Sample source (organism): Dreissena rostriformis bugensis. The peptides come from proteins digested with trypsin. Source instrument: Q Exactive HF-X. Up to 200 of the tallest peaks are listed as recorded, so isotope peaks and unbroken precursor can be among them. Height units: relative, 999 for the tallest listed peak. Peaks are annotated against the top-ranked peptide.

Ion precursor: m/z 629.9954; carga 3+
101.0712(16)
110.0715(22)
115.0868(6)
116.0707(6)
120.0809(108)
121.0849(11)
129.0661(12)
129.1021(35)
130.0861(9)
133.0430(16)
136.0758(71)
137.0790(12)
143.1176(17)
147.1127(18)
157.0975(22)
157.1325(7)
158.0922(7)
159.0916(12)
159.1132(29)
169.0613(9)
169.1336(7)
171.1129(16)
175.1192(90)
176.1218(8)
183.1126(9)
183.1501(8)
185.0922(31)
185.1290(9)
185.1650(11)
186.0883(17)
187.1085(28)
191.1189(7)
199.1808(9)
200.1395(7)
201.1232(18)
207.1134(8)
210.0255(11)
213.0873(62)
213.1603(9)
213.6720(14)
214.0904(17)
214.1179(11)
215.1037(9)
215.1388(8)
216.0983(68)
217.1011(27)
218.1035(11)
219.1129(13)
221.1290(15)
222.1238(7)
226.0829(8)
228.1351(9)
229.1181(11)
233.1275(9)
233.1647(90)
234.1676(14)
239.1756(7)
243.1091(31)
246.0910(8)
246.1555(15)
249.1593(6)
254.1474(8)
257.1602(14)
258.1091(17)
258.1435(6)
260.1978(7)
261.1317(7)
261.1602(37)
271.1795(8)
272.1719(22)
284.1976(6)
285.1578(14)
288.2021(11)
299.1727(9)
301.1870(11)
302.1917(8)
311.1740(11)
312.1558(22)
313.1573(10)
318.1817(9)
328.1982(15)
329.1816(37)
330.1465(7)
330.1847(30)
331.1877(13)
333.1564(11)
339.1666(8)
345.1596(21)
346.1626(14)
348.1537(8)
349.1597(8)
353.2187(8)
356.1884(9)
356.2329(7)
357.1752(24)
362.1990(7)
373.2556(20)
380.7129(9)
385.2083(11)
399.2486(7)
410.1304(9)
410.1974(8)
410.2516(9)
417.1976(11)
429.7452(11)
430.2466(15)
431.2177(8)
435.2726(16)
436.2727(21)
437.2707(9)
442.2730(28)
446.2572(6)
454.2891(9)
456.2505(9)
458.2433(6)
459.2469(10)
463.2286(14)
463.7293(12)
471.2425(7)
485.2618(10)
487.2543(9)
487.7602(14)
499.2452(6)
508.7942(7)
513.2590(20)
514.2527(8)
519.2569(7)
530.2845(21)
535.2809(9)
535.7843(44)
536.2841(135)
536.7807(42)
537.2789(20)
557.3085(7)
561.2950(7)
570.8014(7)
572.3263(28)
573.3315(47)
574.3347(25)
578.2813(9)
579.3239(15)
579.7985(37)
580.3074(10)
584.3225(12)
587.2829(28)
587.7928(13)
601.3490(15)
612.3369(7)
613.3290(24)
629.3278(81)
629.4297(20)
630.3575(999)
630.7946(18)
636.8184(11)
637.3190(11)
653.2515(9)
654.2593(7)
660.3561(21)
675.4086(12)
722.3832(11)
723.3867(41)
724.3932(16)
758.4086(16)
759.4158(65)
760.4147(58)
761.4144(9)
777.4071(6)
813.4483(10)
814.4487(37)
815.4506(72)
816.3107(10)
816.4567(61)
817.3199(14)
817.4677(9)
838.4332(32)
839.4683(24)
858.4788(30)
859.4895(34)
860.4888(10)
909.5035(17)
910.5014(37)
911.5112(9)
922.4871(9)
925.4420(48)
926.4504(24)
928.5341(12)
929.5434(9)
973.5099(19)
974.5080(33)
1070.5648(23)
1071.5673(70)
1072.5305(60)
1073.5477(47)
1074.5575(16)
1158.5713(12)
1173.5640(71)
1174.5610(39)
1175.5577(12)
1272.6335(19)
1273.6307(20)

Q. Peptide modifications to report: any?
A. None.

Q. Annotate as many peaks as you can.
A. 175.1192 -> y1 +R, 272.1719 -> y2 +P, 442.2730 -> y4 +GL, 723.3867 -> y7 +GSH, 362.1990 -> y7^2, 838.4332 -> y8 +D, 925.4420 -> y9 +S, 463.2286 -> y9^2, 1072.5305 -> y10 +F, 1173.5640 -> y11 +T, 587.2829 -> y11^2, 1272.6335 -> y12 +V, 636.8184 -> y12^2, 261.1602 -> b2 +IF, 318.1817 -> b3 +G, 158.0922 -> y1-17, 578.2813 -> y11-18^2, 233.1647 -> a2, 243.1091 -> internal GQG, 299.1727 -> internal QGL, 333.1564 -> internal FGQ, 101.0712 -> imm. Q, 110.0715 -> imm. H, 120.0809 -> imm. F, 121.0849 -> imm. F+i, 176.1218 -> y1+i, 234.1676 -> a2+i, 463.7293 -> y9^2+i, 637.3190 -> y12^2+i, 724.3932 -> y7+i, 926.4504 -> y9+i, 1174.5610 -> y11+i, 1175.5577 -> y11+2i, 1273.6307 -> y12+i

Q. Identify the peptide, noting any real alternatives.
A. IFGQGLVTFSDGSHGLPR
Match probability: 99%
Other candidates: n/a

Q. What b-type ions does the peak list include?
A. b2 and b3.

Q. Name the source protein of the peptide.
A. MORN repeat-containing protein 4 (DPMN_080496, A0A9D3YV58, Dreissena polymorpha), residues 92 to 109; it is shared, with other genes numbering 1.